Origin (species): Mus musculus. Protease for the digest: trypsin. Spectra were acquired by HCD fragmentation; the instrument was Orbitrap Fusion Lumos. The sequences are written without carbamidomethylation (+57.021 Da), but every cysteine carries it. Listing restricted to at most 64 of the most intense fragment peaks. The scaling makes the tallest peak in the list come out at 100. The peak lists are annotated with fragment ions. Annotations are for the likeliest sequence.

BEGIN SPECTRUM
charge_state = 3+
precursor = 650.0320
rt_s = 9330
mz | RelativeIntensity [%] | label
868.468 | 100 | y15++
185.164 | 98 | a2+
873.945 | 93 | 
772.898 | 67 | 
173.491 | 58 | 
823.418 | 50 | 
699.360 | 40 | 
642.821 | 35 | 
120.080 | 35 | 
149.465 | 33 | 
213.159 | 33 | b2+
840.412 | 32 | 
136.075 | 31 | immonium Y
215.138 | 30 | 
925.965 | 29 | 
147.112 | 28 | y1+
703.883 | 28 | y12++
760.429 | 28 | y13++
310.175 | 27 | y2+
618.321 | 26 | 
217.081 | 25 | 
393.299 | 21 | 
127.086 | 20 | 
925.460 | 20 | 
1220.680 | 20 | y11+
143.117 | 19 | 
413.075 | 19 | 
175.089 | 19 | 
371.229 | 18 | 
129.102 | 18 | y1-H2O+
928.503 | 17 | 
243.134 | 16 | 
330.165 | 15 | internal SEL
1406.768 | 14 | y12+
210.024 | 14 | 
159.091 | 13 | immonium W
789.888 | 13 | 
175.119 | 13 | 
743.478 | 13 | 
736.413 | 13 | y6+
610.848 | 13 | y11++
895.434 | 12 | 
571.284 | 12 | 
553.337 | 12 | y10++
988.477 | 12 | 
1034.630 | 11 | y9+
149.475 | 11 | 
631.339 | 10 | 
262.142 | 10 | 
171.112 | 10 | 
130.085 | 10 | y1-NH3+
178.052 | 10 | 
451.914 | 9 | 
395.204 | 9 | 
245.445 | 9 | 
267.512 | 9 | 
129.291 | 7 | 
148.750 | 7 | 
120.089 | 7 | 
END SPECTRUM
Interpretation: LVSELWDAGIKAELLYK
Match confidence: 0.99
Source protein: Histidine--tRNA ligase, cytoplasmic (Hars1, Q61035); Position in protein: 427-443; Observed mass: 1947.074 Da